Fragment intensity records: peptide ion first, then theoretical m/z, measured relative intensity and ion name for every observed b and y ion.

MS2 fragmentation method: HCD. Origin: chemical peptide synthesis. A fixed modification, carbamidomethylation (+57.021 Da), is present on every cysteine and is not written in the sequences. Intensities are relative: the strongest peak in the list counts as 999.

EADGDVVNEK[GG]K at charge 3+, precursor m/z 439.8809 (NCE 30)
147.113 90 <y1>
195.129 10 <y2++>
201.087 50 <b2>
316.672 30 <y4++>
366.206 60 <y5++>
389.251 310 <y2>
415.740 30 <y6++>
473.254 50 <y7++>
488.162 80 <b5>
501.764 40 <y8++>
518.293 240 <y3>
587.231 160 <b6>
632.336 999 <y4>
731.405 440 <y5>
830.473 60 <y6>
945.500 30 <y7>
1002.521 20 <y8>

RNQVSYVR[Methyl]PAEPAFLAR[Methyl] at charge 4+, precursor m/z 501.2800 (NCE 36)
189.135 200 <y1>
200.109 20 <b3++>
260.172 190 <y2>
260.666 20 <y4++>
271.151 40 <b2>
293.159 30 <b5++>
344.711 30 <y6++>
373.256 280 <y3>
399.210 260 <b3>
498.278 50 <b4>
509.283 30 <b8++>
520.324 509 <y4>
585.310 100 <b5>
591.361 140 <y5>
593.328 100 <b10++>
657.849 999 <b11++>
688.414 110 <y6>
706.376 20 <b12++>
709.401 100 <y12++>
741.894 170 <b13++>
748.374 20 <b6>
752.917 90 <y13++>
815.428 20 <b14++>
985.547 30 <y9>

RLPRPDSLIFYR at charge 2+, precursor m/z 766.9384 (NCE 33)
175.119 516 <y1>
270.192 83 <b2>
338.182 33 <y2>
368.217 117 <b6++>
485.251 50 <y3>
523.346 83 <b4>
524.817 50 <b9++>
598.351 83 <b10++>
632.346 133 <y10++>
679.883 183 <b11++>
688.888 999 <y11++>
735.426 416 <b6>
798.451 699 <y6>
1010.531 233 <y8>
1195.695 33 <b10>
1263.684 100 <y10>
1358.758 67 <b11>
1376.769 117 <y11>

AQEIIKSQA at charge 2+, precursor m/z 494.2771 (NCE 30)
200.103 999 <b2>
218.114 50 <y2>
305.146 80 <y3>
329.146 410 <b3>
433.241 460 <y4>
442.230 110 <b4>
449.753 280 <b8++>
458.759 50 <y8++>
546.325 500 <y5>
555.314 60 <b5>
659.409 390 <y6>
770.441 190 <b7>
788.451 749 <y7>

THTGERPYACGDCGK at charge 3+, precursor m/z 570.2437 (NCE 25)
147.113 10 <y1>
204.134 10 <y2>
239.114 420 <b2>
340.162 50 <b3>
364.165 100 <y3>
592.253 10 <y10++>
656.774 10 <y11++>
673.283 70 <b12++>
685.285 230 <y12++>
696.244 10 <y6>
735.809 999 <y13++>
781.809 20 <b14++>

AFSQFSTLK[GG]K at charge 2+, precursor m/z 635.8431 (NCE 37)
147.113 120 <y1>
219.113 579 <b2>
306.145 100 <b3>
389.251 999 <y2>
434.203 30 <b4>
502.335 320 <y3>
581.272 20 <b5>
603.382 280 <y4>
690.414 619 <y5>
837.483 559 <y6>
965.541 50 <y7>
1052.573 210 <y8>

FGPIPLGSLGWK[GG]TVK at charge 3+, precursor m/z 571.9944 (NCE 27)
147.113 40 <y1>
205.097 100 <b2>
246.181 10 <y2>
302.150 50 <b3>
347.229 30 <y3>
388.227 40 <y5++>
415.234 60 <b4>
416.737 50 <y6++>
473.279 30 <y7++>
512.287 20 <b5>
545.306 20 <y9++>
589.367 60 <y4>
601.848 20 <y10++>
625.371 10 <b6>
650.375 999 <y11++>
682.392 20 <b7>
706.917 50 <y12++>
755.443 90 <y13++>
769.424 40 <b8>
775.446 60 <y5>
783.954 100 <y14++>
832.468 180 <y6>
939.530 10 <b10>
945.552 20 <y7>
1032.584 10 <y8>
1089.605 60 <y9>
1299.742 40 <y11>

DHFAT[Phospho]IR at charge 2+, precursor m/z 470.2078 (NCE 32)
175.119 150 <y1>
253.093 999 <b2>
288.203 220 <y2>
400.162 160 <b3>
471.199 20 <b4>
540.254 10 <y4>
687.323 70 <y5>

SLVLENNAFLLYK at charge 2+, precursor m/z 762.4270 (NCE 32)
147.113 200 <y1>
201.123 999 <b2>
300.192 549 <b3>
310.176 300 <y2>
413.276 40 <b4>
423.260 180 <y3>
536.344 200 <y4>
612.835 20 <y10++>
662.369 10 <y11++>
683.413 160 <y5>
754.450 100 <y6>
841.441 20 <b8>
868.493 100 <y7>
982.536 330 <y8>
988.510 20 <b9>
1111.578 470 <y9>
1224.662 440 <y10>
1323.731 110 <y11>

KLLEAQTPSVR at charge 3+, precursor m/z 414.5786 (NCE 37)
175.119 290 <y1>
229.640 180 <y4++>
242.186 30 <b2>
274.187 90 <y2>
344.193 40 <y6++>
355.270 80 <b3>
361.219 340 <y3>
458.272 999 <y4>
484.313 110 <b4>
555.350 110 <b5>
559.320 130 <y5>
683.409 30 <b6>

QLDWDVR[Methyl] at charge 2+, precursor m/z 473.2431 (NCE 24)
189.135 180 <y1>
242.150 130 <b2>
288.203 999 <y2>
295.158 80 <y4++>
352.672 190 <y5++>
357.177 30 <b3>
403.230 849 <y3>
409.214 20 <y6++>
589.309 430 <y4>
658.283 40 <b5>
704.336 849 <y5>
817.420 80 <y6>